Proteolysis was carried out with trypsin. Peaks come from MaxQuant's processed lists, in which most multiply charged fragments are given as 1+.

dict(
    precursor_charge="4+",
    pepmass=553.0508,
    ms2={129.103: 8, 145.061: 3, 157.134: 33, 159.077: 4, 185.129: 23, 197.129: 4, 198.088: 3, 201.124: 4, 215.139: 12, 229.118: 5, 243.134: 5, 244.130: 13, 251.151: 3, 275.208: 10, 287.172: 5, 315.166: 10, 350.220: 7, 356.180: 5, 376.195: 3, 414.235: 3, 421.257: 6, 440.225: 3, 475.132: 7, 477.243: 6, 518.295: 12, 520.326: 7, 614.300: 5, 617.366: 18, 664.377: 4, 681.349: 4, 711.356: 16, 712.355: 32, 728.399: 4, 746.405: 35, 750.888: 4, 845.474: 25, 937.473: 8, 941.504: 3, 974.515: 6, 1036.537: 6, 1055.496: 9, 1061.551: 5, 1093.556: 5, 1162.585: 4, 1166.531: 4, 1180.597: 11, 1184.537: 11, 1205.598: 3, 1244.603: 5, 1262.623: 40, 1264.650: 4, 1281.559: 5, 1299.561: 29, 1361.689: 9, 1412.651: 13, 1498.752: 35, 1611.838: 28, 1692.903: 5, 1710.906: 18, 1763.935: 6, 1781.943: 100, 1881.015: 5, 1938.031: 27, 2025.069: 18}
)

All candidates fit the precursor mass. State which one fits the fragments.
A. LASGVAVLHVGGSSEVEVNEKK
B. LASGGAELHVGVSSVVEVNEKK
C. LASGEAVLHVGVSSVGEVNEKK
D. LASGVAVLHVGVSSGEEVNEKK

The answer is A, LASGVAVLHVGGSSEVEVNEKK. b and y ion matches: 19 for A, 9 for B, 8 for C and 16 for D.

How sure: confident
Explained peaks: 129.103 -> y1-H2O | 145.061 -> int SG | 157.134 -> a2 | 159.077 -> int AS | 185.129 -> b2 | 201.124 -> int EV-CO | 229.118 -> int EV | 244.130 -> int SGV | 251.151 -> int LH | 275.208 -> y2 | 315.166 -> int ASGV | 350.220 -> int VLH | 414.235 -> y7-H2O(2+) | 421.257 -> int AVLH | 518.295 -> y4 | 617.366 -> y5 | 681.349 -> y13(2+) | 728.399 -> y6-H2O | 746.405 -> y6 | 845.474 -> y7 | 974.515 -> y8 | 1061.551 -> y9 | 1205.598 -> y11 | 1244.603 -> y12-H2O | 1262.623 -> y12 | 1361.689 -> y13 | 1498.752 -> y14 | 1611.838 -> y15 | 1692.903 -> y16-H2O | 1710.906 -> y16 | 1763.935 -> y17-H2O | 1781.943 -> y17 | 1881.015 -> y18 | 1938.031 -> y19 | 2025.069 -> y20